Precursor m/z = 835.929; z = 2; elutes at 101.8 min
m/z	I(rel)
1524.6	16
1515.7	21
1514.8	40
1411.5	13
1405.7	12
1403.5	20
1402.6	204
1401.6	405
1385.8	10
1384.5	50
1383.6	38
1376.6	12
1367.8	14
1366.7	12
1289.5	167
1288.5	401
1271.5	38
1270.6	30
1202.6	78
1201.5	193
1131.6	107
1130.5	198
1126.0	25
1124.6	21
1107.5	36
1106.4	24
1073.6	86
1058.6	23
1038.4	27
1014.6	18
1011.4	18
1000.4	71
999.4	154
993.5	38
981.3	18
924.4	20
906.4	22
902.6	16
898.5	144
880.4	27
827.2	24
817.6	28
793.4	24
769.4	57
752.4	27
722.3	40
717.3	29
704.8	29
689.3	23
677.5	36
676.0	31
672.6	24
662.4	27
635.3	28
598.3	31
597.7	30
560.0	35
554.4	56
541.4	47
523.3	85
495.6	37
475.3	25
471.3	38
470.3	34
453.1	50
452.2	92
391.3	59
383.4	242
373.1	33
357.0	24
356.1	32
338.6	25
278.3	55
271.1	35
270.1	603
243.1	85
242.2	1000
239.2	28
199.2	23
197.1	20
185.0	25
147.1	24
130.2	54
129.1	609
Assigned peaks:
147.1 y(1)
278.3 y(2)
391.3 y(3)
554.4 y(4)
769.4 y(6)
898.5 y(7)
999.4 y(8)
1130.5 y(9)
1201.5 y(10)
1288.5 y(11)
1401.6 y(12)
1514.8 y(13)
270.1 b(2)
383.4 b(3)
470.3 b(4)
541.4 b(5)
752.4 y(6)-NH3
880.4 y(7)-H2O
1270.6 y(11)-H2O
1271.5 y(11)-NH3
1383.6 y(12)-H2O
452.2 b(4)-H2O
523.3 b(5)-H2O
129.1 a(1)
242.2 a(2)
1000.4 y(8) M+1
1131.6 y(9) M+1
1202.6 y(10) M+1
1289.5 y(11) M+1
1402.6 y(12) M+1
1515.7 y(13) M+1
Best hit: (cam)-VLLSAMTENTYLMK [moderate, 75%]
Observed mass: 1669.843 Da

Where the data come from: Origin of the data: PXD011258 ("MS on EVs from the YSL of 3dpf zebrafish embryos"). Organism(s): Danio rerio. Recorded for this sample: material: extracellular vesicles. Peptides were generated by digestion with trypsin. Spectra were recorded on LTQ Orbitrap using HCD fragmentation. Fragment masses are of low resolution, good to about 0.5 m/z.